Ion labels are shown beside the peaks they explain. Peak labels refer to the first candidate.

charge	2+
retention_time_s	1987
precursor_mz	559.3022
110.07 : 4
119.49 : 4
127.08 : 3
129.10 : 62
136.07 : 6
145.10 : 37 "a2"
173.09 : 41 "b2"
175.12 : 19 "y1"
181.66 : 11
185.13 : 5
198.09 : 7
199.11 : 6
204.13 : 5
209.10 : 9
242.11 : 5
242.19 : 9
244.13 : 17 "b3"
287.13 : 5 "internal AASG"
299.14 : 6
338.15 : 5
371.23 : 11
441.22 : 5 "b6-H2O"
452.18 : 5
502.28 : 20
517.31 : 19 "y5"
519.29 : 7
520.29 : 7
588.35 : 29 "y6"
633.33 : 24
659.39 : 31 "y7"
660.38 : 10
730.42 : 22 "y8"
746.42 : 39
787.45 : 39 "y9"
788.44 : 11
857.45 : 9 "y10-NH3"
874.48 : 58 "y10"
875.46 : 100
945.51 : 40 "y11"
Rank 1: TAASGAAATAAVR [0.99]
Chemical formula: C45H80N16O17 | Matched intensity: 49% | Protein's organism: Mycobacterium tuberculosis | Observed mass: 1116.590 Da

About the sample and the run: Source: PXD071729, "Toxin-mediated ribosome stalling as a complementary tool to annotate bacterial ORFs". Sample source (organism): Mycobacterium tuberculosis H37Rv. Proteolysis was carried out with trypsin. Spectrometer: Orbitrap Eclipse.